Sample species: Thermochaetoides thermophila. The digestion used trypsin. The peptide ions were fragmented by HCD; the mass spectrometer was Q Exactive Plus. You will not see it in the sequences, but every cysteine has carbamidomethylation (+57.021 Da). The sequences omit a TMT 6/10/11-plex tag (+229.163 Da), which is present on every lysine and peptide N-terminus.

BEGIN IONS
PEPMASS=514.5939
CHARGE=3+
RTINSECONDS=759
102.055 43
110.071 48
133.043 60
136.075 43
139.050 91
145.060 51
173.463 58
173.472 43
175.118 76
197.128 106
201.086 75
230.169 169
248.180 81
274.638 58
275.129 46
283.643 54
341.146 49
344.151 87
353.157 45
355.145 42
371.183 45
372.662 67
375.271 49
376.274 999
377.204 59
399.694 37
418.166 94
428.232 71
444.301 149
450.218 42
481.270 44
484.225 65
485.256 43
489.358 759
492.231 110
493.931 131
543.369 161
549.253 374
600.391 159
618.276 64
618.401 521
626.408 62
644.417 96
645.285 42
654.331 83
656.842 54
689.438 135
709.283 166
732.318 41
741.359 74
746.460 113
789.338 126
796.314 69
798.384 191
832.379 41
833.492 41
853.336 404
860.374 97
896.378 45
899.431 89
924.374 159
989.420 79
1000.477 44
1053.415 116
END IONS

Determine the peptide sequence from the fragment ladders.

The precursor, m/z 514.5939 with charge state 3+, has neutral mass 1540.760 Da.

For the y series, read from the C-terminus and start from water plus a proton (19.018):
y1 376.274: +357.256 = K(+229.16)
y2 489.358: +113.084 = L/I
y3 618.401: +129.043 = E
y4 689.438: +71.037 = A
y5 746.460: +57.022 = G
y6 833.492: +87.032 = S
From the final y ion to the whole peptide (MH+): 708.28 = unidentified residues

Take a proton (1.007) as the start and read the b series from the N-terminus:
b1 377.204: +376.197 = M(+15.99) with the terminal +229.16
b2 492.231: +115.027 = perhaps D
b3 549.253: +57.022 = G
b4 709.283: +160.030 = C(+57.02)
b5 796.314: +87.031 = S
b6 853.336: +57.022 = G
b7 924.374: +71.038 = A
b8 1053.415: +129.041 = E
MH+ - H2O - last b ion: 470.34 = tentatively K(+229.16) + L/I, order unknown

Combined: M(ox)(115.027 Da)GCSGAELK. These steps give only the mass of each gap. Mass does not tell L from I, so L stands for either.

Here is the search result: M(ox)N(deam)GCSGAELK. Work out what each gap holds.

115.027 = N(deam) (calculated 115.027)
Total: 1540.763 Da calculated, 1540.760 Da from the precursor.

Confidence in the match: 99%
Identified fragments:
m/z 102.055: immonium E
m/z 133.043: immonium C(cam)
m/z 145.060: int SG
m/z 201.086: int AE
m/z 230.169: whole tag
m/z 376.274: y1+
m/z 377.204: b1+
m/z 428.232: b2-CH4SO+
m/z 485.256: b3-CH4SO+
m/z 489.358: y2+
m/z 492.231: b2+
m/z 549.253: b3+
m/z 600.391: y3-H2O+
m/z 618.401: y3+
m/z 645.285: b4-CH4SO+
m/z 689.438: y4+
m/z 709.283: b4+
m/z 732.318: b5-CH4SO+
m/z 746.460: y5+
m/z 789.338: b6-CH4SO+
m/z 796.314: b5+
m/z 833.492: y6+
m/z 853.336: b6+
m/z 860.374: b7-CH4SO+
m/z 896.378: a7+
m/z 924.374: b7+
m/z 989.420: b8-CH4SO+
m/z 1053.415: b8+